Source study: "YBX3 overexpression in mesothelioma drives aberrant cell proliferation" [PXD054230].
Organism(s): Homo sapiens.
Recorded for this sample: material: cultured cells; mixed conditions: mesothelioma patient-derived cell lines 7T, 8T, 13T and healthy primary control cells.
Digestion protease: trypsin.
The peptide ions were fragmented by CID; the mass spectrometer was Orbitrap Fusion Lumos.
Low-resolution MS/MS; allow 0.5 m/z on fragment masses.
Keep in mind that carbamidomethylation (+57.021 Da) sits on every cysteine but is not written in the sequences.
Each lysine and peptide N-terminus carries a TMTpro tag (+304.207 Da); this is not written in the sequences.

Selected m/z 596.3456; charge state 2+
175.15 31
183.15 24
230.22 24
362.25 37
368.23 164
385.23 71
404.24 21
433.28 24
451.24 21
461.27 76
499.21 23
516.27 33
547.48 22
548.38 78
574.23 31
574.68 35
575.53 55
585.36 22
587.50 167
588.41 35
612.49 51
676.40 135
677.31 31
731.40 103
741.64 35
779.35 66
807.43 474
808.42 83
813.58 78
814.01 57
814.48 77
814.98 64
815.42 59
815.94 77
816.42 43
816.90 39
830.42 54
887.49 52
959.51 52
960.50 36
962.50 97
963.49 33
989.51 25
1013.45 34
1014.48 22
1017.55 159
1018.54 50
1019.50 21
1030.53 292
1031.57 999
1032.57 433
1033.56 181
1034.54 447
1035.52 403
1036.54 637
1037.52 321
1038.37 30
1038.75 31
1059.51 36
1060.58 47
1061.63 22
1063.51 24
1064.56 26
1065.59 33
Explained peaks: 175.15 is y_1 +R; 385.23 is y_3 +PL; 516.27 is y_4 +M; 731.40 is y_6 +SQ; 830.42 is y_7 +V; 362.25 is b_1 +G; 461.27 is b_2 +V; 548.38 is b_3 +S; 676.40 is b_4 +Q; 807.43 is b_5 +M; 1017.55 is b_7 +PL; 368.23 is y_3-17; 887.49 is b_6-17; 433.28 is a_2; 587.50 is precursor-18(2+); 677.31 is b_4+i; 808.42 is b_5+i; 1018.54 is b_7+i
Putative peptide: GVSQMPLR
Certainty: almost certain, 99%
Alternative assignments: none in contention
Modifications: only the fixed ones | Formula: C45[13C]7H91N13[15N]2O14S | Monoisotopic mass: 1190.6766 Da | Matched intensity: 26% | Bonds covered: 6 of 7 | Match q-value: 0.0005 | Source protein: Bifunctional purine biosynthesis protein ATIC (ATIC, P31939) | Location: 200-207 | Observed mass: 1190.677 Da | Residues whose order the peaks leave open: P6-L7